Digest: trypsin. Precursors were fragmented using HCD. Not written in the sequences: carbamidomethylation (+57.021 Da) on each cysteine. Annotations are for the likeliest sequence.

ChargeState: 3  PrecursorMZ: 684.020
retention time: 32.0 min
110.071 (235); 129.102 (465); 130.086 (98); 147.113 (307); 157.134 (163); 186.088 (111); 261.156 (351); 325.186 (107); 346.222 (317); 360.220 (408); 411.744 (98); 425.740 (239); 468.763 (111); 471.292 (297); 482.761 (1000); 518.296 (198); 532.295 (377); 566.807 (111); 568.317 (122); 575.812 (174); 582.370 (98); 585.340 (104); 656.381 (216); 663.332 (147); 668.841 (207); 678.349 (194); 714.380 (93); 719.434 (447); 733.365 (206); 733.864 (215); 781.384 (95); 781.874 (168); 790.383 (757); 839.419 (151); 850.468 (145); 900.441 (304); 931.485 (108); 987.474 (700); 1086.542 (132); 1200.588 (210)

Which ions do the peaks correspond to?
147.11 y1+ +K, 261.16 y2+ +N, 471.29 y4+ +PL, 585.34 y5+ +N, 714.38 y6+ +E, 900.44 y8+ +GE, 987.47 y9+ +S, 1086.54 y10+ +V, 1200.59 y11+ +N, 582.37 b5+, 719.43 b6+ +H, 360.22 b6++, 850.47 b7+ +M, 425.74 b7++, 482.76 b8++ +N, 532.30 b9++ +V, 575.81 b10++ +S, 668.84 b12++ +GE, 733.37 b13++ +E, 790.38 b14++ +N, 129.10 y1-H2O+, 130.09 y1-NH3+, 566.81 b10-H2O++, 781.38 b14-H2O++, 781.87 b14-NH3++, 157.13 a2+, 678.35 precursor-NH3+++, 325.19 internal-NPL, 110.07 imm(H), 733.86 b13++ isotope

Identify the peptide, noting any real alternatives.
ALLRQHMNVSGEENPLNK
Chance of being right: 0.99

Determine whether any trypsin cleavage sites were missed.
1 altogether: after R4.